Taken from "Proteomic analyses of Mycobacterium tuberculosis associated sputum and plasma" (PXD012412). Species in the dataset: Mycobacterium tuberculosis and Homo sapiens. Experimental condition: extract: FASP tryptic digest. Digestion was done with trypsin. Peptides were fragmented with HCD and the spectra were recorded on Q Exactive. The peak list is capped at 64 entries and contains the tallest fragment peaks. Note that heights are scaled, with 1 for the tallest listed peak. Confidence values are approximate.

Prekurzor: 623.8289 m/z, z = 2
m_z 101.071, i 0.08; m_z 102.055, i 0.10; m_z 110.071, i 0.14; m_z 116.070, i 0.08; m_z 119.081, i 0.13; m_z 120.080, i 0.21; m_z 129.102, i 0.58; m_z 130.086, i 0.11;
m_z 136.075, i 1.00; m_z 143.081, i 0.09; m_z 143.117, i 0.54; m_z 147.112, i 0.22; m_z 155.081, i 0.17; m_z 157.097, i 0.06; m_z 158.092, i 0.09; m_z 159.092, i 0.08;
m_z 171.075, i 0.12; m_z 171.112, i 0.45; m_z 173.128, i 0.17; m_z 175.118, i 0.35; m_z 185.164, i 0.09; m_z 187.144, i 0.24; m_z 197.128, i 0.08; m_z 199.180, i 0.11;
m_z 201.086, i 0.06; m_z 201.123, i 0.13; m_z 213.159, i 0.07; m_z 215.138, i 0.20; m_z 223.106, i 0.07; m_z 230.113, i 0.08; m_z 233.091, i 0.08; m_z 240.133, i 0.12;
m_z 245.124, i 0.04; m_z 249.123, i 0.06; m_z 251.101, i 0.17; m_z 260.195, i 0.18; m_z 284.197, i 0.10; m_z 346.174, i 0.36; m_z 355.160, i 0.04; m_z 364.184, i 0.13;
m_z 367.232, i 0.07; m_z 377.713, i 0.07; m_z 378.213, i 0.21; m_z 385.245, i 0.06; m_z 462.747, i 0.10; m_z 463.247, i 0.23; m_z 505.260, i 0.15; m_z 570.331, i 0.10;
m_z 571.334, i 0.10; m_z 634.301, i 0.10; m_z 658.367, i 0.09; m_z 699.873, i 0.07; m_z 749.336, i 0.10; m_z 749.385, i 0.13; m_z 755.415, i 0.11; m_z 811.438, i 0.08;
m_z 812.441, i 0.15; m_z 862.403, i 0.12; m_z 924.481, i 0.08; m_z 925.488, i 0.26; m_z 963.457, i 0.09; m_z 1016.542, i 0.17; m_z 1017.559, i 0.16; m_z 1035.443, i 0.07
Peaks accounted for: {"505.26": "y5", "634.30": "y6 +E", "749.34": "y7 +D", "862.40": "y8 +I", "963.46": "y9 +T", "171.11": "b2 +AV", "284.20": "b3 +L", "385.25": "b4 +T", "201.09": "y2-H2O", "367.23": "b4-H2O", "143.12": "a2", "102.06": "imm. E"}
Rank 1: AVLTIDEKGTEA (confidence 0.99)
Formula: C53H91N13O21; Theoretical neutral mass: 1245.6452 Da; Precursor mass error: -1.6 ppm; Share of listed intensity explained: 19%; Bond coverage: 6 of 11; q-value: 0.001